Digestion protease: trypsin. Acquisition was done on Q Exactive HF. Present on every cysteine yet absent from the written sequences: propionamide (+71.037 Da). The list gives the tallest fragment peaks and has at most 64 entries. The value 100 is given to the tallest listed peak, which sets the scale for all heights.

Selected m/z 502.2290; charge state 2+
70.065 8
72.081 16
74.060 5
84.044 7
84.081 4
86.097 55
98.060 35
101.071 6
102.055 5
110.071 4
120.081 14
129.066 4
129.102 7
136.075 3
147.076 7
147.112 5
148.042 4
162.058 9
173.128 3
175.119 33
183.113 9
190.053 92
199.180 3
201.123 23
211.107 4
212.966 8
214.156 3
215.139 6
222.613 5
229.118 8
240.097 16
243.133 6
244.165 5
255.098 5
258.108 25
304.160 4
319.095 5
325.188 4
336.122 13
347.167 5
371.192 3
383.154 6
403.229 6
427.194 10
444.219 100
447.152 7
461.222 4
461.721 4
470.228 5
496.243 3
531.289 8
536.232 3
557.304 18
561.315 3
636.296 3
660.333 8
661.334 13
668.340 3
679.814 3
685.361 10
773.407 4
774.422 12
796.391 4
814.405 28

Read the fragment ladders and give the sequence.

Since the precursor at m/z 502.2290 has charge 2+, its neutral mass is 1002.443 Da.

y ladder, read from the C-terminal end, beginning with water plus a proton (19.018):
y1 175.119: +156.101 = R
y3 347.167: +172.048 = possibly D + G (order not shown)
y4 444.219: +97.052 = P
y5 557.304: +113.085 = L/I
y6 685.361: +128.057 = Q
y7 814.405: +129.044 = E
Delta mass, final y ion to intact peptide (MH+): 189.05 = M(+15.99) with the terminal +42.01

b ions: N-terminus first, starting mass one proton (1.007):
b1 190.053: +189.046 = M(+15.99) with the terminal +42.01
b2 319.095: +129.042 = E
b3 447.152: +128.057 = Q

These singly charged ions give only part of the sequence: [+42.0106]-M[+15.9949]EQLP{172.048}R. I and L are not distinguished.

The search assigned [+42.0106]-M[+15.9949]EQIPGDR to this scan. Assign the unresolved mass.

GD accounts for the 172.048 gap (calc. 172.048).
Total: 1002.444 Da calculated, 1002.443 Da from the precursor.

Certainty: 99%
Fragment annotation: Imm-P = 70.065, Imm-E-H2O = 84.044, Imm-L/I = 86.097, Imm-Q = 101.071, Imm-E = 102.055, a1 = 162.058, y1 = 175.119, b1 = 190.053, y4++ = 222.613, int EQ-H2O = 240.097, b2-CH4SO = 255.098, int EQ = 258.108, b2 = 319.095, y3 = 347.167, int EQI = 371.192, b3-CH4SO = 383.154, y4-NH3 = 427.194, y4 = 444.219, b3 = 447.152, prec-CH4SO++ = 470.228, b4-CH4SO = 496.243, y5 = 557.304, y6-NH3 = 668.340, y6 = 685.361, y7-H2O = 796.391, y7 = 814.405